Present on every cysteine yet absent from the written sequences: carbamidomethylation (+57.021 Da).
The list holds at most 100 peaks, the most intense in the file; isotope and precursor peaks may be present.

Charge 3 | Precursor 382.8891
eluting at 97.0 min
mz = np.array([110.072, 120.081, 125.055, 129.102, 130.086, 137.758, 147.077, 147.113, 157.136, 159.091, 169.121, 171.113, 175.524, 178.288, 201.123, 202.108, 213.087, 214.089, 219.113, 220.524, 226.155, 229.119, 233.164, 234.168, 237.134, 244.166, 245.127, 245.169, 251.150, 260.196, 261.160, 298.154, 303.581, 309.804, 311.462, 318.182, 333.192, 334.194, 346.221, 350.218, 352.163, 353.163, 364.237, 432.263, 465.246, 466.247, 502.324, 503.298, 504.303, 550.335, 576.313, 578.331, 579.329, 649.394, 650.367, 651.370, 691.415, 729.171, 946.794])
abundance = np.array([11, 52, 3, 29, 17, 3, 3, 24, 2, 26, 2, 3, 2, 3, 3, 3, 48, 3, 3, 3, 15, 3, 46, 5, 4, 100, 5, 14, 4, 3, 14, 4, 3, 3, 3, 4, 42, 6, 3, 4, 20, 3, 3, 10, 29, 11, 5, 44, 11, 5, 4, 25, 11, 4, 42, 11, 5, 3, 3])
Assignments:
* 147.11 = y1
* 244.17 = y2
* 229.12 = b2
* 465.25 = b4
* 578.33 = b5
* 691.42 = b6
* 129.10 = y1-H2O
* 130.09 = y1-NH3
* 226.16 = y2-H2O
* 201.12 = a2
* 550.34 = a5
* 350.22 = internal-VHL
* 352.16 = internal-DVH
* 364.24 = internal-HLL
* 110.07 = immonium H
* 245.17 = y2 iso1
* 353.16 = internal-DVH iso1
* 466.25 = b4 iso1
* 579.33 = b5 iso1
Top hit: IDVHLLPDPK
Match probability: 99%
PTMs: none | Chemical formula: C53H87N13O15 | Mass error: +0.9 ppm | Intensity explained: 43% | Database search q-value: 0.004 | Residues the ladder does not order: I1-D2, V3-H4, P7-D8

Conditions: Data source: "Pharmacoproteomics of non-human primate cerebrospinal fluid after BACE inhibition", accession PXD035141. Material from Macaca mulatta was analysed. Recorded for this sample: material: cerebrospinal fluid. The protease here was trypsin. These are HCD spectra acquired on Q Exactive.